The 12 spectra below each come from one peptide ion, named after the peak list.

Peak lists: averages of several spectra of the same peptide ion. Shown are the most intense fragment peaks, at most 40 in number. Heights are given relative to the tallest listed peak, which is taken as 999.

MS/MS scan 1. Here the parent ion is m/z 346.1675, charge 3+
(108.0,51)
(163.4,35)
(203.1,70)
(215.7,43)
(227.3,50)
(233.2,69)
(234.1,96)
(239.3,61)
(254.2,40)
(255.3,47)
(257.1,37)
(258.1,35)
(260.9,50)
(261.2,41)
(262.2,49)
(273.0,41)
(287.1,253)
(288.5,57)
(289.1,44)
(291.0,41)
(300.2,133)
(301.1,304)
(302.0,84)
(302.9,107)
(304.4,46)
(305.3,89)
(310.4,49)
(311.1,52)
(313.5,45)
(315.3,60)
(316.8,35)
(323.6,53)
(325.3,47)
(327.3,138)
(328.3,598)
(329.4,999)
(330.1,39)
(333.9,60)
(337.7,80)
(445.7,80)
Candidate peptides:
1) NTIWGGCGTK (90%)
Calculated monoisotopic mass: 1035.4808 Da
Explained intensity: 38%
Assigned peaks: 305.3 (y(3)), 329.4 (b(3)), 301.1 (a(3)), 287.1 (y(3)-H2O or b(5)^2+)

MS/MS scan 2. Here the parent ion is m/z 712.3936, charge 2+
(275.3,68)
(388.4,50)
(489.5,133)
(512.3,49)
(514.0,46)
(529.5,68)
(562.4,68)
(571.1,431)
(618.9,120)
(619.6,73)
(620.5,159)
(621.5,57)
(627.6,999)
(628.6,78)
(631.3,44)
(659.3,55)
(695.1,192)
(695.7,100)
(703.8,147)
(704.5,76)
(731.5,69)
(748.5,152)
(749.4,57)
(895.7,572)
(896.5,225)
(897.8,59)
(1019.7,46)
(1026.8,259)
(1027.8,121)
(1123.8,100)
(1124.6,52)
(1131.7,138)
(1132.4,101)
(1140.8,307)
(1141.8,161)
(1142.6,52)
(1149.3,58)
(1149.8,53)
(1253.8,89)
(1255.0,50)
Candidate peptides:
1) GILNMFQMTIKK (99%)
Calculated monoisotopic mass: 1422.7727 Da
Explained intensity: 76%
Protein match: Vitellogenin-2 (VTG2, P02845)
Assigned peaks: 275.3 (y(2)), 388.4 (y(3)), 489.5 (y(4)), 620.5 (y(5)), 748.5 (y(6)), 895.7 (y(7)), 1026.8 (y(8)), 514.0 (y(8)^2+), 1140.8 (y(9)), 571.1 (y(9)^2+), 1253.8 (y(10)), 627.6 (y(10)^2+), 529.5 (b(5)), 1149.8 (b(10)), 731.5 (y(6)-NH3), 1123.8 (y(9)-NH3), 512.3 (b(5)-NH3), 1019.7 (b(9)-NH3), 1131.7 (b(10)-H2O), 703.8 (precursor-H2O^2+), 621.5 (y(5) isotope), 749.4 (y(6) isotope), 1027.8 (y(8) isotope), 1141.8 (y(9) isotope), 1255.0 (y(10) isotope)

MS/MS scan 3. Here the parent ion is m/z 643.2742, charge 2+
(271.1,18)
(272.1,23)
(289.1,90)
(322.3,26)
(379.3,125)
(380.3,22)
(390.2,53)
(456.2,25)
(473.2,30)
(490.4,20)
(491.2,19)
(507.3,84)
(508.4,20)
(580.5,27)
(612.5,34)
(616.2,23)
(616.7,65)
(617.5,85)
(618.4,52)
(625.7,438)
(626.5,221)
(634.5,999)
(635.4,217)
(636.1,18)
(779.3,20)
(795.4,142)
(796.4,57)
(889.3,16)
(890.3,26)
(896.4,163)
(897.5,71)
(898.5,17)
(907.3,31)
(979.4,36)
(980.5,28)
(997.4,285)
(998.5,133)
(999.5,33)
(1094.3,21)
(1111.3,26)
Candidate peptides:
1) C[Carbamidomethyl]QTTC[Carbamidomethyl]QQGFR (99%)
Calculated monoisotopic mass: 1284.5339 Da
Explained intensity: 70%
Protein match: Mucin-5B (MUC5B, Q98UI9)
Assigned peaks: 322.3 (y(2)), 379.3 (y(3)), 507.3 (y(4)), 635.4 (y(5)), 795.4 (y(6)), 896.4 (y(7)), 997.4 (y(8)), 289.1 (b(2)), 390.2 (b(3)), 779.3 (b(6)), 907.3 (b(7)), 979.4 (y(8)-H2O), 271.1 (b(2)-H2O), 272.1 (b(2)-NH3), 473.2 (b(4)-H2O), 889.3 (b(7)-H2O), 890.3 (b(7)-NH3), 634.5 (precursor-H2O^2+), 380.3 (y(3) isotope), 508.4 (y(4) isotope), 796.4 (y(6) isotope), 897.5 (y(7) isotope), 998.5 (y(8) isotope)

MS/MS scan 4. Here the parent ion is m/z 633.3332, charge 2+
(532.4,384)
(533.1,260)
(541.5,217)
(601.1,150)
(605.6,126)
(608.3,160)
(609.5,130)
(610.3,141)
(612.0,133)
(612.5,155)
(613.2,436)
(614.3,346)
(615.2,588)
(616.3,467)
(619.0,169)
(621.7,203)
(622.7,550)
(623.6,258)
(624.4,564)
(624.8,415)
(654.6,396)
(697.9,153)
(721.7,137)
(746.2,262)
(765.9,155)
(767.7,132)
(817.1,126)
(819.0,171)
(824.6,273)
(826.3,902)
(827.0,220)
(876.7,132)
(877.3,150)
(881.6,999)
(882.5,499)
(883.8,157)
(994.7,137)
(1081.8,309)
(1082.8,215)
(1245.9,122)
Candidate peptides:
1) LASLGCSACLSLK (90%)
Calculated monoisotopic mass: 1264.6519 Da
Explained intensity: 29%
Assigned peaks: 721.7 (y(7)), 824.6 (y(8)), 881.6 (y(9)), 994.7 (y(10)), 1081.8 (y(11)), 541.5 (y(11)^2+), 624.4 (precursor-H2O^2+), 882.5 (y(9) isotope), 1082.8 (y(11) isotope)

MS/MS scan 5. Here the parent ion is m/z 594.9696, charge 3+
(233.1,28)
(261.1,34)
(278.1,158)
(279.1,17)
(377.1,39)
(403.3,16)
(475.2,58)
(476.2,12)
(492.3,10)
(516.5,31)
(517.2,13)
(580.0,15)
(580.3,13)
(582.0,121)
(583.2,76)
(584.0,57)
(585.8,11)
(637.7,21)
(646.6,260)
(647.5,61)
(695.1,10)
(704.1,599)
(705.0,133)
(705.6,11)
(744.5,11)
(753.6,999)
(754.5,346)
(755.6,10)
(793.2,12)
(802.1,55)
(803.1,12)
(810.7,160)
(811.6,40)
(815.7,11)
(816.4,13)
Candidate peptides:
1) YNVDEMTSAALAELKK (90%)
Calculated monoisotopic mass: 1781.8870 Da
Explained intensity: 71%
Assigned peaks: 516.5 (y(10)^2+), 582.0 (y(11)^2+), 646.6 (y(12)^2+), 704.1 (y(13)^2+), 753.6 (y(14)^2+), 810.7 (y(15)^2+), 278.1 (b(2)), 377.1 (b(3)), 261.1 (b(2)-NH3), 475.2 (b(4)-NH3), 476.2 (b(4)-NH3 isotope)

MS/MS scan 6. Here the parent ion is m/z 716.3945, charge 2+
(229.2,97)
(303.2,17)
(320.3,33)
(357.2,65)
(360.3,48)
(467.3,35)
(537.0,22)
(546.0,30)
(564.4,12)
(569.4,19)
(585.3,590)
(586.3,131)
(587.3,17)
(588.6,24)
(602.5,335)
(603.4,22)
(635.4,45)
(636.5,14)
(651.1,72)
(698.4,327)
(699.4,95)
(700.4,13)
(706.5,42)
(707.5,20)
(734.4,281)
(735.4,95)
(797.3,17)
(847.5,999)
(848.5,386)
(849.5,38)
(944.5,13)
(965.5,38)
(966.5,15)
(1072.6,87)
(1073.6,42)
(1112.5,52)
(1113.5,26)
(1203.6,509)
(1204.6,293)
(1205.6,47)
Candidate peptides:
1) YRFPAVLPQMPL (99%)
Calculated monoisotopic mass: 1430.7744 Da
Explained intensity: 92%
Protein match: Vitellogenin-2 (VTG2, P02845)
Assigned peaks: 229.2 (y(2)), 360.3 (y(3)), 585.3 (y(5)), 698.4 (y(6)), 965.5 (y(9)), 1112.5 (y(10)), 320.3 (b(2)), 467.3 (b(3)), 564.4 (b(4)), 635.4 (b(5)), 734.4 (b(6)), 847.5 (b(7)), 944.5 (b(8)), 1072.6 (b(9)), 537.0 (b(9)^2+), 1203.6 (b(10)), 602.5 (b(10)^2+), 303.2 (b(2)-NH3), 706.5 (a(6)), 586.3 (y(5) isotope), 636.5 (b(5) isotope), 699.4 (y(6) isotope), 735.4 (b(6) isotope), 848.5 (b(7) isotope), 966.5 (y(9) isotope), 1073.6 (b(9) isotope), 1113.5 (y(10) isotope), 1204.6 (b(10) isotope)

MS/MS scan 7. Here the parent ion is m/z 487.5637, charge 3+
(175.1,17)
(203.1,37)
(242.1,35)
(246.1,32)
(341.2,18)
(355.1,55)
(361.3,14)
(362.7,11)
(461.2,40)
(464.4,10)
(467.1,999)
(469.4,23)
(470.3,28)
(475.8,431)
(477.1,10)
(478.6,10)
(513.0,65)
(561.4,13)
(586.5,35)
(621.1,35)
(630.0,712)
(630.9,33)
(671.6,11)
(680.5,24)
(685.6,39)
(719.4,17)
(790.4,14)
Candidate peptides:
1) TTSFPHASAAEGER (99%)
Calculated monoisotopic mass: 1459.6692 Da
Explained intensity: 33%
Protein match: Vitellogenin-1 (VTG1, P87498)
Assigned peaks: 719.4 (y(7)), 790.4 (y(8)), 513.0 (y(10)^2+), 586.5 (y(11)^2+), 630.0 (y(12)^2+), 680.5 (y(13)^2+), 203.1 (b(2))

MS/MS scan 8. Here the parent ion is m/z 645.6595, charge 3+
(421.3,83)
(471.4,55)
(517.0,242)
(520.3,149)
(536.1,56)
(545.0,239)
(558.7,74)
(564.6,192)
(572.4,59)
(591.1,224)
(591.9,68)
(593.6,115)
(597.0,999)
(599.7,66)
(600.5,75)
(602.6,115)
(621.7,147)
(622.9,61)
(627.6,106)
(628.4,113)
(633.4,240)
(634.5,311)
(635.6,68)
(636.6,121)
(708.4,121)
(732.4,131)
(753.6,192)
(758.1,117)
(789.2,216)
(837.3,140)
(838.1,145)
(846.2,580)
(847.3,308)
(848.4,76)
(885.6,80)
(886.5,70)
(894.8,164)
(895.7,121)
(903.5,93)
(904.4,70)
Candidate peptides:
1) FPNATDKEGKDVLVC[Carbamidomethyl]NK (99%)
Calculated monoisotopic mass: 1933.9568 Da
Explained intensity: 62%
Protein match: Ovomucoid (P01005)
Assigned peaks: 421.3 (y(3)), 520.3 (y(4)), 633.4 (y(5)), 732.4 (y(6)), 517.0 (y(9)^2+), 753.6 (y(13)^2+), 789.2 (y(14)^2+), 846.2 (y(15)^2+), 564.6 (y(15)^3+), 903.5 (b(8)), 545.0 (b(10)^2+), 602.6 (b(11)^2+), 708.4 (b(13)^2+), 758.1 (b(14)^2+), 838.1 (b(15)^2+), 572.4 (y(10)-H2O^2+), 597.0 (y(16)^3+ or b(16)^3+), 894.8 (y(16)^2+ or b(16)^2+)

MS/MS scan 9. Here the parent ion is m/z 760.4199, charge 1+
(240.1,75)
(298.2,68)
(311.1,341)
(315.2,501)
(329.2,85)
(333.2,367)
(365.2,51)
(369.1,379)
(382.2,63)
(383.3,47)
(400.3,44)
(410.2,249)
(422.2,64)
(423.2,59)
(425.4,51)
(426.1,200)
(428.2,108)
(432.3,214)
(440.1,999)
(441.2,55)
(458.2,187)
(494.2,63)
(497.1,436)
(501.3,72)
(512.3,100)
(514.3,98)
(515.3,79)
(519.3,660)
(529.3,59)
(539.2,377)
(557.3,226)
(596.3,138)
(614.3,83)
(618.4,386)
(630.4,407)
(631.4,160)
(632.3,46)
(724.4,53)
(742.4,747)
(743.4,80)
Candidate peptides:
1) AAVSVEGK (99%)
Calculated monoisotopic mass: 759.4127 Da
Explained intensity: 53%
Protein match: Vitellogenin-2 (VTG2, P02845)
Assigned peaks: 333.2 (y(3)), 432.3 (y(4)), 519.3 (y(5)), 618.4 (y(6)), 329.2 (b(4)), 428.2 (b(5)), 557.3 (b(6)), 614.3 (b(7)), 315.2 (y(3)-H2O), 311.1 (b(4)-H2O), 410.2 (b(5)-H2O), 539.2 (b(6)-H2O), 596.3 (b(7)-H2O), 742.4 (precursor-H2O)

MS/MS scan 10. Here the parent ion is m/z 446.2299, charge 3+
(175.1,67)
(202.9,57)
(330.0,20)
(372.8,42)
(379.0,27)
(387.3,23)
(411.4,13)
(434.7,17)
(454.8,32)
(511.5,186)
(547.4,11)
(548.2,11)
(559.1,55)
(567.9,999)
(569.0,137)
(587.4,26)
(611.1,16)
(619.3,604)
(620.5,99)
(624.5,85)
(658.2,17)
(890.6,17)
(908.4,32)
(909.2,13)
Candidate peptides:
1) VCLLSYASLCHK (99%)
Calculated monoisotopic mass: 1335.6679 Da
Explained intensity: 80%
Protein match: Vitellogenin-1 (VTG1, P87498)
Assigned peaks: 387.3 (y(3)), 587.4 (y(5)), 330.0 (y(6)^2+), 908.4 (y(8)), 454.8 (y(8)^2+), 511.5 (y(9)^2+), 567.9 (y(10)^2+), 379.0 (y(10)^3+), 619.3 (y(11)^2+), 202.9 (b(2)), 175.1 (a(2))

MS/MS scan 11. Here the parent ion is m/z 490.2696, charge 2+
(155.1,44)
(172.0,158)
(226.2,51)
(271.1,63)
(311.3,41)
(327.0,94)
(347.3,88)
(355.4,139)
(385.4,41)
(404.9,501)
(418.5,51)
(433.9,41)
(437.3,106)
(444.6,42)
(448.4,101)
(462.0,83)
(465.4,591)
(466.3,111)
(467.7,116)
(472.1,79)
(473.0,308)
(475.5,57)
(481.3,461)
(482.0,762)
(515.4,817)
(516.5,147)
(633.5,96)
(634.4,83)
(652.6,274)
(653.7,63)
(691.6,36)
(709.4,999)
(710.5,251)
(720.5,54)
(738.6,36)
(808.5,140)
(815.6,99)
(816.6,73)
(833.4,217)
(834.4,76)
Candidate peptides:
1) GNVGHPASIK (99%)
Calculated monoisotopic mass: 978.5247 Da
Explained intensity: 78%
Protein match: Vitellogenin-1 (VTG1, P87498)
Assigned peaks: 347.3 (y(3)), 418.5 (y(4)), 515.4 (y(5)), 652.6 (y(6)), 327.0 (y(6)^2+), 709.4 (y(7)), 355.4 (y(7)^2+), 808.5 (y(8)), 404.9 (y(8)^2+), 462.0 (y(9)^2+), 172.0 (b(2)), 271.1 (b(3)), 465.4 (b(5)), 633.5 (b(7)), 720.5 (b(8)), 833.4 (b(9)), 691.6 (y(7)-H2O), 155.1 (b(2)-NH3), 311.3 (b(4)-NH3), 448.4 (b(5)-NH3), 815.6 (b(9)-H2O), 437.3 (a(5)), 481.3 (precursor-H2O^2+), 466.3 (b(5) isotope), 516.5 (y(5) isotope), 653.7 (y(6) isotope), 710.5 (y(7) isotope), 834.4 (b(9) isotope)

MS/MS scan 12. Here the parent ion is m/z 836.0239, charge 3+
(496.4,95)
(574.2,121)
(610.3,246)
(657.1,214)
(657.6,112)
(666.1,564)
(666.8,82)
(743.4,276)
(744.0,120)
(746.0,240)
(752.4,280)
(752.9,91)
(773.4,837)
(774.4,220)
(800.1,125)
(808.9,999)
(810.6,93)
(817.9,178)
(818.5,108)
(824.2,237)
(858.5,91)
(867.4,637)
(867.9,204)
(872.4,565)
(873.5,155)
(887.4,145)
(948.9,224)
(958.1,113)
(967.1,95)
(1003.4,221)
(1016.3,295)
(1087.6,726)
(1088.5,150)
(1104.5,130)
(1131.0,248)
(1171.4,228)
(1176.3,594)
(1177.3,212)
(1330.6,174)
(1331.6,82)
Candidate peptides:
1) QGIC[Carbamidomethyl]DPSEEC[Carbamidomethyl]PETMVYNYSVK (99%)
Calculated monoisotopic mass: 2505.0498 Da
Explained intensity: 84%
Protein match: Mucin-5B (MUC5B, Q98UI9)
Assigned peaks: 610.3 (y(5)), 773.4 (y(6)), 872.4 (y(7)), 1003.4 (y(8)), 1104.5 (y(9)), 1330.6 (y(11)), 666.1 (y(11)^2+), 746.0 (y(12)^2+), 810.6 (y(13)^2+), 967.1 (y(16)^2+), 574.2 (b(5)), 887.4 (b(8)), 1016.3 (b(9)), 1176.3 (b(10)), 752.4 (b(13)^2+), 817.9 (b(14)^2+), 867.4 (b(15)^2+), 948.9 (b(16)^2+), 1087.6 (b(18)^2+), 1131.0 (b(19)^2+), 743.4 (b(13)-H2O^2+), 808.9 (b(14)-H2O^2+), 858.5 (b(15)-H2O^2+), 1171.4 (b(20)-H2O^2+), 774.4 (y(6) isotope), 873.5 (y(7) isotope), 1177.3 (b(10) isotope), 1331.6 (y(11) isotope)

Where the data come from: Taxon: Gallus gallus. The fragmentation method was CID. Low-resolution MS/MS; allow 0.5 m/z on fragment masses.